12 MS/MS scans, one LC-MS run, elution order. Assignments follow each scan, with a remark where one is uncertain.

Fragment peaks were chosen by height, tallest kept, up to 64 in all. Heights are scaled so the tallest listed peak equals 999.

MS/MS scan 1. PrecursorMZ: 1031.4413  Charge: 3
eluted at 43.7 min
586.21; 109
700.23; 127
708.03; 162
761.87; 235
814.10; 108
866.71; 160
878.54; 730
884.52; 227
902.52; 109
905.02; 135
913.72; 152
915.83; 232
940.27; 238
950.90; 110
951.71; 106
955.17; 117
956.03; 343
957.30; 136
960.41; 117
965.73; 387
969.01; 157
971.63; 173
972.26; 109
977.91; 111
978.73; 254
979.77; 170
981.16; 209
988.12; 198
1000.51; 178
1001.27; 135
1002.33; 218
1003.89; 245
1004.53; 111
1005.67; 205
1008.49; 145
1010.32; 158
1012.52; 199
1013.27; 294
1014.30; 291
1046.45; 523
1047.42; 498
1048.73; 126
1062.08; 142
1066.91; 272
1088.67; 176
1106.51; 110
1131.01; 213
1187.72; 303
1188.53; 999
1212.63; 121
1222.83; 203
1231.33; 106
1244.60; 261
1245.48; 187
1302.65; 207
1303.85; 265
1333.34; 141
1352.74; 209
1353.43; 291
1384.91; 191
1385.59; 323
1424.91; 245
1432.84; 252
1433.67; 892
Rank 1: QVC(cam)TDINEC(cam)ETGQHNC(cam)VPNSVC(cam)VNTR selected as M+1 (prob. 0.50); alternatively QVC(cam)TDINEC(cam)ETGQHNC(cam)VPN(deam)SVC(cam)VNTR (prob. 0.05); alternatively something else (prob. 0.45)
Peak annotations (best match): 1046.45 (y9); 1131.01 (y19^2+); 1187.72 (y20^2+); 1244.60 (y21^2+); 1352.74 (y23^2+); 1432.84 (y24^2+); 960.41 (b8); 586.21 (b5-H2O)

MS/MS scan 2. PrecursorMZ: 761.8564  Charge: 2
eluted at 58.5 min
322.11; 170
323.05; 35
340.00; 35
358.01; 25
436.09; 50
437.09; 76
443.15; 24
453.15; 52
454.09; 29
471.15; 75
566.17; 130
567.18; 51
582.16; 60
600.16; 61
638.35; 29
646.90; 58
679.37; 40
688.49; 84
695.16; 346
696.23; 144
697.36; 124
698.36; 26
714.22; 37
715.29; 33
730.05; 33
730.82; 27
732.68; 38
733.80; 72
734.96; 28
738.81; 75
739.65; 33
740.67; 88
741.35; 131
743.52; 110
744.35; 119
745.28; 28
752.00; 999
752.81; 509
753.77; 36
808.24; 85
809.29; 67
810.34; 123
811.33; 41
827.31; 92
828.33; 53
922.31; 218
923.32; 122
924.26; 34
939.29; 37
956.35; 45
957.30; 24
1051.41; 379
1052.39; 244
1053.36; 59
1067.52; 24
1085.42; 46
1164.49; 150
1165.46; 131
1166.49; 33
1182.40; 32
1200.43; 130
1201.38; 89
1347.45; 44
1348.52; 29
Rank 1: AGTQIENIEEDFR selected as M+1 (prob. 0.60); alternatively AGTQIEN(deam)IEEDFR (prob. 0.25)
Peak annotations (best match): 322.11 (y2); 437.09 (y3); 566.17 (y4); 695.16 (y5); 808.24 (y6); 922.31 (y7); 1051.41 (y8); 1164.49 (y9); 646.90 (y10^2+); 358.01 (b4); 471.15 (b5); 600.16 (b6); 714.22 (b7); 827.31 (b8); 956.35 (b9); 1085.42 (b10); 1200.43 (b11); 1347.45 (b12); 340.00 (b4-H2O); 453.15 (b5-H2O); 582.16 (b6-H2O); 810.34 (b8-NH3); 939.29 (b9-NH3); 1067.52 (b10-H2O); 1182.40 (b11-H2O); 443.15 (a5); 752.00 (precursor-H2O^2+); 567.18 (y4 isotope); 811.33 (b8-NH3 isotope); 828.33 (b8 isotope); 923.32 (y7 isotope); 957.30 (b9 isotope); 1052.39 (y8 isotope); 1165.46 (y9 isotope); 1201.38 (b11 isotope); 1348.52 (b12 isotope)

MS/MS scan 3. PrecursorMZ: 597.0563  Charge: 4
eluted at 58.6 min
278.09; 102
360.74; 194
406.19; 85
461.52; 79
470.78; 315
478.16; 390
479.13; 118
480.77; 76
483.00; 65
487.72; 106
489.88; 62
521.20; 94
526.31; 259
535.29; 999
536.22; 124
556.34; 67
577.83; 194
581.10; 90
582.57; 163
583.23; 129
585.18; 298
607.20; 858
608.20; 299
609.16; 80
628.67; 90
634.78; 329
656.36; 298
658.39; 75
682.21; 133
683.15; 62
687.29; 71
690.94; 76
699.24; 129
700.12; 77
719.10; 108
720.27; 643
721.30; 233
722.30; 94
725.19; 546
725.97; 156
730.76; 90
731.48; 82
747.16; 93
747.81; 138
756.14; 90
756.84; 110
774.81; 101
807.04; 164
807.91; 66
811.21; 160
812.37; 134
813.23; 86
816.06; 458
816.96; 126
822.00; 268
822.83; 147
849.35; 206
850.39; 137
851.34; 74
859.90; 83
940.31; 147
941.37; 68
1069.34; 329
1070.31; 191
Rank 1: unidentified

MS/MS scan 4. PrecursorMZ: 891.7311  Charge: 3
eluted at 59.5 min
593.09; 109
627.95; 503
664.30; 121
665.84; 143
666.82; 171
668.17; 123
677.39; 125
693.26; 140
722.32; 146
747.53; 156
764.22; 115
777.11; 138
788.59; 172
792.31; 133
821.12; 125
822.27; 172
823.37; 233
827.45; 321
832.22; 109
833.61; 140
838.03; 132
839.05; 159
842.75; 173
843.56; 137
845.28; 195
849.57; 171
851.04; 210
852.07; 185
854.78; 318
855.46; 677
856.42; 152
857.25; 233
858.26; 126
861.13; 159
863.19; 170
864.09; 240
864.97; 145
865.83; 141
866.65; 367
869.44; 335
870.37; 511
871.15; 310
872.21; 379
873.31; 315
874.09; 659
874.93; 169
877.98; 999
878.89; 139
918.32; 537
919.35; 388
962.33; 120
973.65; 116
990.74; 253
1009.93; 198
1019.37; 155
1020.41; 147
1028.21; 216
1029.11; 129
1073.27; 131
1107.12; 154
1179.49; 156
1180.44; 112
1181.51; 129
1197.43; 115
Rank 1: LSVREEEGDAEDYC(cam)TPGAFELER selected as M+1 (prob. 0.30); alternatively something else (prob. 0.70)
Peak annotations: 693.26 (y5); 764.22 (y6); 918.32 (y8); 1019.37 (y9); 1179.49 (y10); 665.84 (b12^2+); 747.53 (b13^2+); 827.45 (b14^2+); 877.98 (b15^2+); 990.74 (b18^2+); 919.35 (y8 isotope); 1180.44 (y10 isotope)

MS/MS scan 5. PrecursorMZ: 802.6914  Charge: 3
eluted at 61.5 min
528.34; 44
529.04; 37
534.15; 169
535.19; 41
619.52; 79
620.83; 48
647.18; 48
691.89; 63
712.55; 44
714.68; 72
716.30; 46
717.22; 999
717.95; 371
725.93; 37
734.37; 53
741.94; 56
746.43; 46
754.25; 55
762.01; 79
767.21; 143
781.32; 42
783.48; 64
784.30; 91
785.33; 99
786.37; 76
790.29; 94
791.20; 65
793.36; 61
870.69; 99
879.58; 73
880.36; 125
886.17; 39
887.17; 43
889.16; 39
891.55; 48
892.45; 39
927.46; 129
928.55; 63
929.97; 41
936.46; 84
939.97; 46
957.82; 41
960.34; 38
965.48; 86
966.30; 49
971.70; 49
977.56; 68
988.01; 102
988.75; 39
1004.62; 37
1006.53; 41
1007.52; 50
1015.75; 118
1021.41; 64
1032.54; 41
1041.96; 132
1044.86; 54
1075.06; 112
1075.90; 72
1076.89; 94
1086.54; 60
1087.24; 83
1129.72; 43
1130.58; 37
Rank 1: VSINDSGEYTC(cam)MAENSIGTAASK selected as M+1 (prob. 0.80); alternatively something else (prob. 0.20)
Peak annotations: 534.15 (y6); 734.37 (y8); 977.56 (y10); 965.48 (b9); 936.46 (b17^2+); 1015.75 (b19^2+); 784.30 (b8-H2O); 785.33 (b8-NH3); 927.46 (b17-H2O^2+); 1041.96 (b20-H2O^2+); 535.19 (y6 isotope); 966.30 (b9 isotope)

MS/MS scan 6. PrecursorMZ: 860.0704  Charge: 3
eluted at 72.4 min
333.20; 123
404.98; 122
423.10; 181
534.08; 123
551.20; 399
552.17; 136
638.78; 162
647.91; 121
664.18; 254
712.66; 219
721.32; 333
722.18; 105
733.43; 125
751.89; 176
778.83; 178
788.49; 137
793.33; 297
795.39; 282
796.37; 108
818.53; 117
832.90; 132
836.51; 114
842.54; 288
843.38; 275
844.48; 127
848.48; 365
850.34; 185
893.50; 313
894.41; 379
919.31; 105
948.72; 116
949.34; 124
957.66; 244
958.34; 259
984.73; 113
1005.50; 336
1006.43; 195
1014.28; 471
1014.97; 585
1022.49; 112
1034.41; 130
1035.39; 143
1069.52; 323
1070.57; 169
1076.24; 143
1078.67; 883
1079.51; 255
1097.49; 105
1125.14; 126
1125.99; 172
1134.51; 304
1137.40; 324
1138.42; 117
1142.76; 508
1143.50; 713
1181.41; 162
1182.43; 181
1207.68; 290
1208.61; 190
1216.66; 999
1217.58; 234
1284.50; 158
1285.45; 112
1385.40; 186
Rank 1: RAGAEGSSNVFSMFDQTQ(deam)IQEFK (prob. 0.85); alternatively RAGAEGSSNVFSMFDQTQIQ(deam)EFK (prob. 0.10)
Peak annotations (best match): 423.10 (y3); 551.20 (y4); 664.18 (y5); 793.33 (y6); 894.41 (y7); 1022.49 (y8); 1137.40 (y9); 1284.50 (y10); 751.89 (y12^2+); 647.91 (b13^2+); 721.32 (b14^2+); 778.83 (b15^2+); 893.50 (b17^2+); 958.34 (b18^2+); 1014.28 (b19^2+); 1078.67 (b20^2+); 1143.50 (b21^2+); 1216.66 (b22^2+); 638.78 (b13-H2O^2+); 1069.52 (b20-H2O^2+); 1207.68 (b22-H2O^2+); 1005.50 (b19-H2O^2+ or y8-NH3); 552.17 (y4 isotope); 1138.42 (y9 isotope); 1285.45 (y10 isotope)

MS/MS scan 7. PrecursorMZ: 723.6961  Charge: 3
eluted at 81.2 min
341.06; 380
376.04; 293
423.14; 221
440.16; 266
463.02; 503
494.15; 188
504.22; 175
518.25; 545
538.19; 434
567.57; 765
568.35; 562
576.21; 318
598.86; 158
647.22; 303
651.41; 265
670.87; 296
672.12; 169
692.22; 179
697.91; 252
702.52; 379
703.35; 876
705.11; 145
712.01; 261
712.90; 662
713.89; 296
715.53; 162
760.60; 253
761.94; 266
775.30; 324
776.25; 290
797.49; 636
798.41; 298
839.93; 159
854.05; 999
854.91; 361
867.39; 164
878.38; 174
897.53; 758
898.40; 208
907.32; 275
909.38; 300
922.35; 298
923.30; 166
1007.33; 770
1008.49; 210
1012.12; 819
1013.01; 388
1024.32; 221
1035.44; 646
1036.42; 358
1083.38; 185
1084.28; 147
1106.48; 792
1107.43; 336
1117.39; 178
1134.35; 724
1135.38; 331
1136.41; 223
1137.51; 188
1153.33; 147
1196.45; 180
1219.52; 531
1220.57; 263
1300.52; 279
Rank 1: KIEFEQFLPMMQAISNN(deam)K (prob. 0.70); alternatively KIEFEQFLPMMQAISN(deam)NK (prob. 0.30)
Peak annotations (best match): 376.04 (y3); 463.02 (y4); 576.21 (y5); 1134.35 (y10); 567.57 (y10^2+); 518.25 (b4); 922.35 (b7); 1035.44 (b8); 797.49 (b13^2+); 854.05 (b14^2+); 897.53 (b15^2+); 1012.12 (b17^2+); 1117.39 (y10-NH3); 647.22 (y6 or b5); 697.91 (y12^2+ or b11^2+); 761.94 (y13^2+ or b12^2+); 775.30 (y7 or b6); 923.30 (b7 isotope); 1036.42 (b8 isotope); 1135.38 (y10 isotope)

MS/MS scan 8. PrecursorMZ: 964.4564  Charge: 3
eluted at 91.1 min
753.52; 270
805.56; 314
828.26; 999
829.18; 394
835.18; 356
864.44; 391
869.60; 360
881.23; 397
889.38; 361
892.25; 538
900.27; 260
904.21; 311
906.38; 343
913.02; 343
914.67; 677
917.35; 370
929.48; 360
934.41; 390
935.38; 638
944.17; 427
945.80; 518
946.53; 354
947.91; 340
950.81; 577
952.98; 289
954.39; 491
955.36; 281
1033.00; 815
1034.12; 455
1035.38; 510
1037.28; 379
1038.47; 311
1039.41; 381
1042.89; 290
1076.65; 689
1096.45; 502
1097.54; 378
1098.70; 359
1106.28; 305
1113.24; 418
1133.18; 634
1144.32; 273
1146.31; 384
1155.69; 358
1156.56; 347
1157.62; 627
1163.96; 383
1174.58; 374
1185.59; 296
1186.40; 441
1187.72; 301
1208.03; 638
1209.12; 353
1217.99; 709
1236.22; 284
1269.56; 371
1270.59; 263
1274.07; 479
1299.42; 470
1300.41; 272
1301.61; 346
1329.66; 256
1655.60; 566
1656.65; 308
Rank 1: SAILEILSSTVEDSGQYNCYIENASGK (prob. 0.85); alternatively something else (prob. 0.15)
Peak annotations: 889.38 (y16^2+); 1033.00 (y19^2+); 1076.65 (y20^2+); 1133.18 (y21^2+); 914.67 (b9); 954.39 (b18^2+); 1144.32 (b21^2+)

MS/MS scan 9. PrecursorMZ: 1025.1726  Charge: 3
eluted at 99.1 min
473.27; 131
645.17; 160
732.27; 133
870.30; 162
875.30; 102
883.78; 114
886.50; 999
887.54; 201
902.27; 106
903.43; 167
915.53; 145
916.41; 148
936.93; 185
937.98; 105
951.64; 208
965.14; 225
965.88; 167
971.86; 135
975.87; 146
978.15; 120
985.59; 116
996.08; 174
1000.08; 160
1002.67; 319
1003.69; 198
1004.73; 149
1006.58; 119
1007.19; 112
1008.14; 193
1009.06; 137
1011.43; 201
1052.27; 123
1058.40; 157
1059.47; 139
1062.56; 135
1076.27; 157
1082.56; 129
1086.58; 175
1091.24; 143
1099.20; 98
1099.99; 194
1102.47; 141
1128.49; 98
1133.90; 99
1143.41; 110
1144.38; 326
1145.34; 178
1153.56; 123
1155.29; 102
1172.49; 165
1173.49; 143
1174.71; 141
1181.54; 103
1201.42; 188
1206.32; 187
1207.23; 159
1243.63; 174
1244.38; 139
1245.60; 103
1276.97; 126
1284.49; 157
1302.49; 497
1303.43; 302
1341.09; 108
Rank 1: MGVEAVMALLEGTPDTPAC(cam)VVSLSGN(deam)QAVR (prob. 0.70); alternatively MGVEAVMALLEGTPDTPAC(cam)VVSLSGNQ(deam)AVR (prob. 0.15); alternatively something else (prob. 0.15)
Peak annotations (best match): 473.27 (y4); 645.17 (y6); 732.27 (y7); 886.50 (y17^2+); 936.93 (y18^2+); 1086.58 (y21^2+); 902.27 (b9); 1144.38 (b11); 1201.42 (b12); 1302.49 (b13); 1243.63 (b25^2+); 1284.49 (b13-H2O or y25-H2O^2+); 1145.34 (b11 isotope); 1303.43 (b13 isotope)

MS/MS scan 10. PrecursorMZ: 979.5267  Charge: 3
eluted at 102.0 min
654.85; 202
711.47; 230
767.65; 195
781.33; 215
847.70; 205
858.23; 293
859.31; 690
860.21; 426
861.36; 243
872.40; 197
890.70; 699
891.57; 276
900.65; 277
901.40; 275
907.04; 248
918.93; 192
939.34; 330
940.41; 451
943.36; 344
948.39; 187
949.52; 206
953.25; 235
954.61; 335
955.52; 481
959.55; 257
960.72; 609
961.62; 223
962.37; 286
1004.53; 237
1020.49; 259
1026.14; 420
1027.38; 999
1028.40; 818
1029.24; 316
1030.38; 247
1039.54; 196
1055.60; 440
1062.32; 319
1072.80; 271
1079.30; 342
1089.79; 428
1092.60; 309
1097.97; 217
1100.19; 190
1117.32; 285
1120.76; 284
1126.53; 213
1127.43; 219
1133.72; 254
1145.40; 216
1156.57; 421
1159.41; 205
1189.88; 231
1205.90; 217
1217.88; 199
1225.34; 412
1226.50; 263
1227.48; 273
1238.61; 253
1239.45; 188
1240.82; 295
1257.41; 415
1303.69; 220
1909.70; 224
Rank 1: FAPAEQVQ(deam)GVVVTLLNLEPAPGFTANPR (prob. 0.60); alternatively FAPAEQ(deam)VQGVVVTLLNLEPAPGFTANPR (prob. 0.30); alternatively something else (prob. 0.10)
Peak annotations (best match): 859.31 (y8); 1027.38 (y10); 1156.57 (y11); 1097.97 (y21^2+); 872.40 (b8); 1127.43 (b11); 890.70 (b17^2+); 1039.54 (b20^2+); 1189.88 (b23^2+); 1240.82 (b24^2+); 1079.30 (b21-H2O^2+); 901.40 (a9); 955.52 (b18^2+ or y18^2+); 1004.53 (y19^2+ or b19^2+); 860.21 (y8 isotope)

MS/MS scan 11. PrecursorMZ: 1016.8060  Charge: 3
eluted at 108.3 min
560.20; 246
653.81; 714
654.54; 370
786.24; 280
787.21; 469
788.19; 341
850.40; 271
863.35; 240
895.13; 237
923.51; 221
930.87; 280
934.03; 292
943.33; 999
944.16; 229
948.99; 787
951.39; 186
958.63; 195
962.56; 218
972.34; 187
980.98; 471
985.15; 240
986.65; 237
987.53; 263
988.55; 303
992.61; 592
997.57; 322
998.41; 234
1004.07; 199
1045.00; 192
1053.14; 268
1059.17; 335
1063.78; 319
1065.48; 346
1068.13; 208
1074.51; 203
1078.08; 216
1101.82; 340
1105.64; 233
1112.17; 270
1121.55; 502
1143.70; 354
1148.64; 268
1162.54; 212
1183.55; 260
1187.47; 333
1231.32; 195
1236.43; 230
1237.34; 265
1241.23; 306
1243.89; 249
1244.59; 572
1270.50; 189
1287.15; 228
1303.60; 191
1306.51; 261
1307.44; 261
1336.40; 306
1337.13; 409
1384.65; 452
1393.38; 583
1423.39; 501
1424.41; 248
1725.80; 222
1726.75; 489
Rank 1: MSDYNTGGPPPGPPPPAGGGGGAAGAGGGPPPGPPGA (prob. 0.60); alternatively GKWKQPFDPENTEEAEFHVDESTTVK (prob. 0.10); alternatively something else (prob. 0.30)
Peak annotations (best match): 988.55 (y13); 1187.47 (y16); 1244.59 (y17); 986.65 (b23-H2O^2+); 1059.17 (y14 or b25^2+)

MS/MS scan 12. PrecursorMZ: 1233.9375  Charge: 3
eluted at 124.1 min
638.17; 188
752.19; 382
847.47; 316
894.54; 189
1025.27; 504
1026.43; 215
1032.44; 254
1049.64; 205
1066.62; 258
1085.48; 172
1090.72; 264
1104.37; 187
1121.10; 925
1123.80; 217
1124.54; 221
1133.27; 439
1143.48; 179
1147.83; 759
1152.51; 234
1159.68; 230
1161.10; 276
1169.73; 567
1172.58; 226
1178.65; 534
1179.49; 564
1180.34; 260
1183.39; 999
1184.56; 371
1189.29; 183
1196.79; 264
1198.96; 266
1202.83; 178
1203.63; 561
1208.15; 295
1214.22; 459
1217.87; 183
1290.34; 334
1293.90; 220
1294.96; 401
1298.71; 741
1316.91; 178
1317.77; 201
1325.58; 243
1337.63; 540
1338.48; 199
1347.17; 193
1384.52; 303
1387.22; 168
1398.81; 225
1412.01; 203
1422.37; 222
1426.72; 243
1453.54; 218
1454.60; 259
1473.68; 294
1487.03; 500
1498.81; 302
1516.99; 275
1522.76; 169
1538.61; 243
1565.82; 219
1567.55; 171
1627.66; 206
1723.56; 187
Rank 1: QYFIGVLDIAGFEIFDFNTLEQLC(cam)INFTNEK selected as M+1 (prob. 0.75); alternatively something else (prob. 0.25)
Peak annotations: 638.17 (y5); 752.19 (y6); 1025.27 (y8); 1723.56 (y14); 1123.80 (y18^2+); 1290.34 (y21^2+); 1325.58 (y22^2+); 1049.64 (b9); 1453.54 (b13); 1152.51 (b20^2+); 1337.63 (b23^2+); 1032.44 (b9-NH3); 1143.48 (b20-H2O^2+); 1208.15 (b21-H2O^2+); 1026.43 (y8 isotope)

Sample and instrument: The proteins were cleaved with trypsin. Fragmentation mode: CID. The fragment scans are low resolution (about ±0.5 m/z).